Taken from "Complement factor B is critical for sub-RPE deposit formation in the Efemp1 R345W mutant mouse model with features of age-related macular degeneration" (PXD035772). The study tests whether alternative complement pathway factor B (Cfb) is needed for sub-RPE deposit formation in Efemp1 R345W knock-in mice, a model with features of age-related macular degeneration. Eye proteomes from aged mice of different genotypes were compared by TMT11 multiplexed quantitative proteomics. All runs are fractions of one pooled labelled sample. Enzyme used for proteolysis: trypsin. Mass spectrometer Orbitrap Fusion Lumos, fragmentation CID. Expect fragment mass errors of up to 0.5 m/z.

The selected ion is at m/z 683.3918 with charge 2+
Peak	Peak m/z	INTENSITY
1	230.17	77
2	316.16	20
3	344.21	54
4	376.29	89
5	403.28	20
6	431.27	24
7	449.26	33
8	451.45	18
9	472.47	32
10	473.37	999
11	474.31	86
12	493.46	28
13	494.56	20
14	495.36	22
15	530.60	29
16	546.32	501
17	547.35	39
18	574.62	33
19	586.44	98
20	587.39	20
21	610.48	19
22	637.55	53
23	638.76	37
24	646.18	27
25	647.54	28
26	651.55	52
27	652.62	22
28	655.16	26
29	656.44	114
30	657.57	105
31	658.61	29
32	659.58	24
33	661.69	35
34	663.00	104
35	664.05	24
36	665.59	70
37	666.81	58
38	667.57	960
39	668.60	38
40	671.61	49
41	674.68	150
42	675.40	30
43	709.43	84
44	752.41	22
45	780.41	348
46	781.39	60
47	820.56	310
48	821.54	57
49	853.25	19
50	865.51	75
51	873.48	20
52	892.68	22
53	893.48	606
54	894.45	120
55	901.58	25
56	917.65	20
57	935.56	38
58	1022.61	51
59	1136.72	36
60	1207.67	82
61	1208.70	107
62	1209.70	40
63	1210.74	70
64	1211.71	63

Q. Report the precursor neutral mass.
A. By the relation M = (m/z − 1.00728) × 2, M is 1364.769 Da.

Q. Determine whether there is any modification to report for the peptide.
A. Yes, the peptide carries a TMT 6/10/11-plex tag on the N-terminus and a TMT 6/10/11-plex tag on K8.

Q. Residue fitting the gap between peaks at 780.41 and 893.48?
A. Between the peaks lies a gap of 113.07, matching leucine or isoleucine (L/I), for which the residue mass is 113.08.

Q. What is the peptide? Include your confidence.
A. (+229.16)-NSDYAIPK(+229.16)
Confidence: 0.99

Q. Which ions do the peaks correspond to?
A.
316.16: a1
344.21: b1
376.29: y1
403.28: a2
431.27: b2
473.37: y2
474.31: y2 M+1
546.32: b3
547.35: b3 M+1
586.44: y3
587.39: y3 M+1
674.68: precursor-H2O²⁺
709.43: b4
752.41: a5
780.41: b5
781.39: b5 M+1
820.56: y5
821.54: y5 M+1
865.51: a6
893.48: b6
894.45: b6 M+1
917.65: y6-H2O
935.56: y6
1022.61: y7